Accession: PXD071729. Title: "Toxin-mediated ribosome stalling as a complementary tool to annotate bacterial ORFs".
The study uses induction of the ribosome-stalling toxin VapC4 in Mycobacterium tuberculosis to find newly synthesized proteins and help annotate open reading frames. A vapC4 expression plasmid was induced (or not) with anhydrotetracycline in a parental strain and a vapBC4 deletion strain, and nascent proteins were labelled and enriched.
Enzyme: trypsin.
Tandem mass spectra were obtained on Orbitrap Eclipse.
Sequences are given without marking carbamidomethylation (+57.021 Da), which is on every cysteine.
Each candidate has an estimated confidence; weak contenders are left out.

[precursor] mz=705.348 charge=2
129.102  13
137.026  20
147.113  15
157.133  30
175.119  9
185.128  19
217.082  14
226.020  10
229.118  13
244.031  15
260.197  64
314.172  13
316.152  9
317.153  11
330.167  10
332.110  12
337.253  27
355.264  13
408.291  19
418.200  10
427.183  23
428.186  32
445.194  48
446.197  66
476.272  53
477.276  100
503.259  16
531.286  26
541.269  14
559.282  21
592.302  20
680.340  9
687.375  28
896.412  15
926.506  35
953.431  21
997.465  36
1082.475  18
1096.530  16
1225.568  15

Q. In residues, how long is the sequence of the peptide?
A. Residue count: 12.

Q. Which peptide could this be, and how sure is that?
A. AIEVTSEEVYNR (firm, 99%)

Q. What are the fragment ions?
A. a2 at 157.133, y1 at 175.119, b2 at 185.128, b3 at 314.172, y5 at 680.340, y7 at 896.412, y8 at 997.465, y9 at 1096.530, y10 at 1225.568

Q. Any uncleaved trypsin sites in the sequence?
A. No site was missed.

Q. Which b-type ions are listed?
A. b2 and b3.